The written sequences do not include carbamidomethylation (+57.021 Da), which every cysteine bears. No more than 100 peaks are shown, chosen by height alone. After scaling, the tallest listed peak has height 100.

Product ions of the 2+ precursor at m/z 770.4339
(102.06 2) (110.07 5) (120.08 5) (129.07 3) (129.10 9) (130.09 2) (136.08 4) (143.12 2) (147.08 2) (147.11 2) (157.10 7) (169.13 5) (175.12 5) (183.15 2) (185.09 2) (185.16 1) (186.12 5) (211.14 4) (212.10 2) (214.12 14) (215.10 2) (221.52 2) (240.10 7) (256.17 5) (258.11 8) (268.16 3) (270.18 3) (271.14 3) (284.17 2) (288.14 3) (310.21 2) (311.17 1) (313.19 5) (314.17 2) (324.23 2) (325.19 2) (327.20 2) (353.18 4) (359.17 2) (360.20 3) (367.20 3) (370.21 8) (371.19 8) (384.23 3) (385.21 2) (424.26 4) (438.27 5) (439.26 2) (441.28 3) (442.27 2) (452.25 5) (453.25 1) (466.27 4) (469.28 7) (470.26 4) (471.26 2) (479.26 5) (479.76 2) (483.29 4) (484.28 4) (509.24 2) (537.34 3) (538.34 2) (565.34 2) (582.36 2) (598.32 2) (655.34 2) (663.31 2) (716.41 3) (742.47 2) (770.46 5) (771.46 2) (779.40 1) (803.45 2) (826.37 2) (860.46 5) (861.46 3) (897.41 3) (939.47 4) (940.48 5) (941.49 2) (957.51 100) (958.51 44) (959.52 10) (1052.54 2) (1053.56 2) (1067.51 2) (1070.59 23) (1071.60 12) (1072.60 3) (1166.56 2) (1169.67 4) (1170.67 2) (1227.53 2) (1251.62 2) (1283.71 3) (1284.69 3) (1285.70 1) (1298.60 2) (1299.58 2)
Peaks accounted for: 175.12 is y1; 360.20 is y3; 716.41 is y7; 803.45 is y8; 860.46 is y9; 957.51 is y10; 479.26 is y10^2; 1070.59 is y11; 1169.67 is y12; 1283.71 is y13; 157.10 is b2; 256.17 is b3; 370.21 is b4; 469.28 is b5; 582.36 is b6; 940.48 is y10-NH3; 470.26 is y10-H2O^2; 353.18 is b4-NH3; 452.25 is b5-NH3; 565.34 is b6-NH3; 129.10 is a2; 441.28 is a5; 183.15 is int(LP-CO); 186.12 is int(VN-CO); 211.14 is int(LP); 214.12 is int(VN); 268.16 is int(LPG); 270.18 is int(LVG); 310.21 is int(VLP); 313.19 is int(VVN); 327.20 is int(NVL); 424.26 is int(NVLP); 453.25 is b5-NH3 isotope; 479.76 is y10^2 isotope; 861.46 is y9 isotope; 941.49 is y10-NH3 isotope; 958.51 is y10 isotope; 959.52 is y10 2nd isotope; 1071.60 is y11 isotope; 1072.60 is y11 2nd isotope; 1170.67 is y12 isotope
Putative peptide: GVVNVLPGSGSLVGQR selected as M+1 (favoured, 80%); else GVVN[+0.9840]VLPGSGSLVGQR (outside chance, 10%)
Either deamidation, or the instrument picked a heavier isotope.
From protein: Cytosolic 10-formyltetrahydrofolate dehydrogenase (ALDH1L1, O75891)
Residues: 621-636
Taxon: Homo sapiens
Observed mass: 1538.853 Da (M+1 peak)
Looks chimeric with: EQVPSLGSNVACGLAYTDYHK/3 at m/z 770.37, with 147.11 is y1; 258.11 is b2; 284.17 is y2; 663.31 is y5; 826.37 is y6; 897.41 is y7; 1067.51 is y9

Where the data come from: The sample is from Homo sapiens. The proteins had been digested by trypsin. Fragmentation used: HCD.